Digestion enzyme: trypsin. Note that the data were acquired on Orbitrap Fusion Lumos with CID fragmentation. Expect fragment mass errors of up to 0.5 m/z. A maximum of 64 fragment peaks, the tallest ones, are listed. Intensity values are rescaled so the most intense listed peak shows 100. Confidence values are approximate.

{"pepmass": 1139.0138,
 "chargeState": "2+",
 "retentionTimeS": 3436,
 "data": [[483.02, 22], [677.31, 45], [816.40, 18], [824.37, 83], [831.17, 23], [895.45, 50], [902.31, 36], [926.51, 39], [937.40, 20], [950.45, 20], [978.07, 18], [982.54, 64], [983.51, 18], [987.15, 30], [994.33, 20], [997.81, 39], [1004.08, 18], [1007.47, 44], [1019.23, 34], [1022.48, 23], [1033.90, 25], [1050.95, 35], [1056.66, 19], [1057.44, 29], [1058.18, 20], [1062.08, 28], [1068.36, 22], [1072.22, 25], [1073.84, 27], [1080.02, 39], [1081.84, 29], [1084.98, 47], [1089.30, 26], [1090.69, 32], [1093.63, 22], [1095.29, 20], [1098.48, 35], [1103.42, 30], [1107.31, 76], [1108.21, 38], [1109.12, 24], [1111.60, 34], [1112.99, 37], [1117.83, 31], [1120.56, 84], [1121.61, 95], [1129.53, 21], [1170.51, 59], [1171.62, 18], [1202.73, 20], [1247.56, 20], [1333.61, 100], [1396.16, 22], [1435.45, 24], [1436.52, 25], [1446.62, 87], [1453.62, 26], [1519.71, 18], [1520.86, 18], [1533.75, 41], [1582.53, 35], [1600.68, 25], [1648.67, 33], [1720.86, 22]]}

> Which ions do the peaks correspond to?
677.31 (y6), 824.37 (y7), 895.45 (y8), 982.54 (y9), 1170.51 (y11), 1333.61 (y12), 1446.62 (y13), 1533.75 (y14), 1648.67 (y15), 831.17 (b8), 1107.31 (b10), 1453.62 (b14), 1600.68 (b15), 1436.52 (b14-17), 983.51 (y9 13C), 1108.21 (b10 13C), 1171.62 (y11 13C)

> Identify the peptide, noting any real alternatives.
DLNSQADSLM[+31.9898]TSSAFDTSQVK 90%

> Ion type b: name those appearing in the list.
b8, b10, b14 and b15.

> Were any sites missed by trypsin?
There are none.